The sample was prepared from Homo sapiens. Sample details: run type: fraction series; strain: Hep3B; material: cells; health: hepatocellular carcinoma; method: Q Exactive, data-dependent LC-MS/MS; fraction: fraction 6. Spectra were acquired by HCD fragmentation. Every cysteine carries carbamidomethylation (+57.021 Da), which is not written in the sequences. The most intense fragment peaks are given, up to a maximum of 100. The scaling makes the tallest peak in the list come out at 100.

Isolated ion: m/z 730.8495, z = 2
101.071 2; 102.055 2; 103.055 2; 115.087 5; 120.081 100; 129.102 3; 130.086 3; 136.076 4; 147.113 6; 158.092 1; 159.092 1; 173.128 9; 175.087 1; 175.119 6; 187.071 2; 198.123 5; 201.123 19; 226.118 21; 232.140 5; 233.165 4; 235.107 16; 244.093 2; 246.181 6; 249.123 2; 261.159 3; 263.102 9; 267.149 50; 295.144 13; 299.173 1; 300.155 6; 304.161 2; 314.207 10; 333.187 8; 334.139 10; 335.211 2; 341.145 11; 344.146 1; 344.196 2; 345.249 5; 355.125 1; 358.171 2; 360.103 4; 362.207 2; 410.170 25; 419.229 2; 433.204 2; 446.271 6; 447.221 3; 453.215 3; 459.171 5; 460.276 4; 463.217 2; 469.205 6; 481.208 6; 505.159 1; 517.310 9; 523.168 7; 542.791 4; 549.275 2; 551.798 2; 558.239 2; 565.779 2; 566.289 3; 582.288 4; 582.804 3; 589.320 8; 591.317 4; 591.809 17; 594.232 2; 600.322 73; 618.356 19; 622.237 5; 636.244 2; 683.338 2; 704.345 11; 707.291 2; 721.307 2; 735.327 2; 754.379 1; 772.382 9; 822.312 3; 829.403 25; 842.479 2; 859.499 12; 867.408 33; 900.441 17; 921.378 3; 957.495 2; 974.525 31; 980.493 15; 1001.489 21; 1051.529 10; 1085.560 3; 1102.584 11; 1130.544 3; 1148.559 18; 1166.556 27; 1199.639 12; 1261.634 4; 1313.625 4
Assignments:
- 147.113: y1 +K
- 246.181: y2 +V
- 345.249: y3 +V
- 460.276: y4 +D
- 589.320: y5 +E
- 704.345: y6 +D
- 867.408: y7 +Y
- 980.493: y8 +L
- 1051.529: y9 +A
- 1166.556: y10 +D
- 1313.625: y11 +F
- 295.144: b2 +FF
- 410.170: b3 +D
- 481.208: b4 +A
- 129.102: y1-18
- 130.086: y1-17
- 267.149: a2
- 453.215: a4
- 300.155: internal DAL
- 334.139: internal FDA
- 344.146: internal EDV
- 360.103: internal DED
- 447.221: internal FDAL
- 459.171: internal DEDV
- 463.217: internal DALY
- 523.168: internal YDED
- 102.055: immonium E
- 120.081: immonium F
- 136.076: immonium Y
Possible sequences:
1. FFDALYDEDVVK (confidence 0.99)
Theoretical neutral mass: 1459.6871 Da
Precursor error: -1.8 ppm
Intensity explained: 42%
Backbone bonds with an ion: 11 of 11
Protein's organism: Homo sapiens
Precursor neutral mass: 1459.684 Da
Residues whose order the peaks leave open: none